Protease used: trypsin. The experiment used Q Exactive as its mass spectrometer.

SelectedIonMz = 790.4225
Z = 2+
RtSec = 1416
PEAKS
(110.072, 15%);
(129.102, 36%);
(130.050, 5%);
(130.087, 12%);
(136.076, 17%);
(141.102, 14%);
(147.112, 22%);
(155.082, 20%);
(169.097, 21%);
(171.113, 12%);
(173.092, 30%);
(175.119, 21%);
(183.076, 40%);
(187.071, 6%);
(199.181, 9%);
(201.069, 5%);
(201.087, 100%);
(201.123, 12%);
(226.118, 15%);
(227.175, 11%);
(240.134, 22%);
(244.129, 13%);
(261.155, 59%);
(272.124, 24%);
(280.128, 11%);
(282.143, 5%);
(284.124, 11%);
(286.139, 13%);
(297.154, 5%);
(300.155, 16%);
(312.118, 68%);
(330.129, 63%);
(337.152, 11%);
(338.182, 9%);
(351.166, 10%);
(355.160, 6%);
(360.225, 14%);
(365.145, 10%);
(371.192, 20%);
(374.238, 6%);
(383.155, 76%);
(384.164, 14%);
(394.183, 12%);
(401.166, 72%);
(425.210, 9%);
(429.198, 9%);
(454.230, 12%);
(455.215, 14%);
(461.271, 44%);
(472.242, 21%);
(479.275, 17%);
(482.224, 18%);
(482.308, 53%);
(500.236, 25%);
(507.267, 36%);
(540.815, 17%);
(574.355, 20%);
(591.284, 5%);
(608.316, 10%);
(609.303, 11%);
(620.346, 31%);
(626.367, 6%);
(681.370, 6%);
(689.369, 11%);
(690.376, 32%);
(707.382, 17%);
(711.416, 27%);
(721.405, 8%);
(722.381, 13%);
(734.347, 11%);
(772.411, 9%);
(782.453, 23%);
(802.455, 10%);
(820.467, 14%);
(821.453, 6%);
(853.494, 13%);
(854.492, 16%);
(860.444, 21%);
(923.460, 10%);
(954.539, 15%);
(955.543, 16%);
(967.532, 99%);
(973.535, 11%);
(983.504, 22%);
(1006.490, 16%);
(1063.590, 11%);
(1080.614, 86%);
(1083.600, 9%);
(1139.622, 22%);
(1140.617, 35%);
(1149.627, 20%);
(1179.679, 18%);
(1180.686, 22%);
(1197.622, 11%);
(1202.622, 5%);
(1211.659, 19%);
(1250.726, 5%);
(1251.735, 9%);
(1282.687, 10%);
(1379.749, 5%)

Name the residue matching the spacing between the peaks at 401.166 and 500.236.
A difference of 99.070 is observed; it matches valine (V), residue mass 99.068.

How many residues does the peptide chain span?
Peptide length = 15 residues.

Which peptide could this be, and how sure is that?
EAEAVLGQAHITVNK
Confidence: 99%

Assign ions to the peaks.
110.07 is immonium H | 129.10 is y1-H2O | 130.09 is y1-NH3 | 147.11 is y1 | 171.11 is internal-AV | 173.09 is a2 | 183.08 is b2-H2O | 201.09 is b2 | 201.12 is internal-TV | 244.13 is y2-NH3 | 261.16 is y2 | 272.12 is internal-AEA | 282.14 is internal-EAV-H2O | 300.16 is internal-EAV | 312.12 is b3-H2O | 330.13 is b3 | 360.23 is y3 | 371.19 is internal-AEAV | 383.16 is b4-H2O | 394.18 is internal-GQAH | 401.17 is b4 | 461.27 is y4 | 472.24 is a5 | 482.22 is b5-H2O | 500.24 is b5 | 540.82 is y10++ | 574.36 is y5 | 681.37 is y13-H2O++ | 690.38 is y13++ | 711.42 is y6 | 782.45 is y7 | 967.53 is y9 | 1006.49 is b10 | 1063.59 is y10-NH3 | 1080.61 is y10 | 1179.68 is y11 | 1180.69 is y11 isotope | 1202.62 is b12-H2O | 1250.73 is y12 | 1379.75 is y13

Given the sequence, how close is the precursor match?
The deviation from the calculated m/z of 790.4256 is -3.9 ppm.

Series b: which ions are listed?
b2, b3, b4, b5 and b10.

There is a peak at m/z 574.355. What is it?
m/z: 574.355 | Ion: y5 | Description: the last 5 residues (ITVNK), charge 1+

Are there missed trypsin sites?
Count: 0.